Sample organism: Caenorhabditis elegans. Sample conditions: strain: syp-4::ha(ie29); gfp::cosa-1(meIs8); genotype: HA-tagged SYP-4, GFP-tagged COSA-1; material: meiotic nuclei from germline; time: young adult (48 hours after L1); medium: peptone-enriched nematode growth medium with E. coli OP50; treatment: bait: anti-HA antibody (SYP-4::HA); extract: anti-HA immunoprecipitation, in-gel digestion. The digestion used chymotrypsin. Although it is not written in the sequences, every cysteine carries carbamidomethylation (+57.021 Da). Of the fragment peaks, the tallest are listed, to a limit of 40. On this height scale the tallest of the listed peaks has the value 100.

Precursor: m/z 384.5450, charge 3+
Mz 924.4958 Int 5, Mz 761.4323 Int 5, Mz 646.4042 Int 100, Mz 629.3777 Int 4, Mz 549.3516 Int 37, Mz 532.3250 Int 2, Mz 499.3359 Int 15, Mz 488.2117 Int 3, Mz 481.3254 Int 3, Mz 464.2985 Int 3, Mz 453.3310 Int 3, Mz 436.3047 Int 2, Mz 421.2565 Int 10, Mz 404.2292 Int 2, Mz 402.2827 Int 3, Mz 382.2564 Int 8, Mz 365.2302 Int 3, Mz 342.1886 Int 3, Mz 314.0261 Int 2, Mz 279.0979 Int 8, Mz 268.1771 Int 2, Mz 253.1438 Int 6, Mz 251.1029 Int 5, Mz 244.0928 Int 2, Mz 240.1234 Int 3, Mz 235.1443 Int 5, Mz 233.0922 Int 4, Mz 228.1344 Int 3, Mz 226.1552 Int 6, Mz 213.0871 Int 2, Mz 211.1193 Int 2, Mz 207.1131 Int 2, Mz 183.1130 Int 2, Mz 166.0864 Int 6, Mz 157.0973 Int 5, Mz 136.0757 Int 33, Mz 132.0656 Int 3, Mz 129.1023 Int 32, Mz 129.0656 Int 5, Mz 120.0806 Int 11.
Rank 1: AGVYDPKRVF 99%
Mods: none; Calculated monoisotopic mass: 1150.6135 Da; Mass error: -0.3 ppm; Explained intensity: 82%; From protein: Malate dehydrogenase, mitochondrial (mdh-2, O02640); Residues: 162-171; Taxon: Caenorhabditis elegans; Specificity: one end was not made by the enzyme
Peak annotations: F immonium (120.0806) | b2 (129.0656) | int GV-CO (129.1023) | Y immonium (136.0757) | int GV (157.0973) | y1 (166.0864) | int DP (213.0871) | int PK (226.1552) | b3 (228.1344) | int YD-CO (251.1029) | int YD (279.0979) | int PKR (382.2564) | y3-NH3 (404.2292) | y3 (421.2565) | int PKRV (481.3254) | b5-H2O (488.2117) | y4-NH3 (532.3250) | y4 (549.3516) | y5-NH3 (629.3777) | y5 (646.4042) | y6 (761.4323) | y7 (924.4958)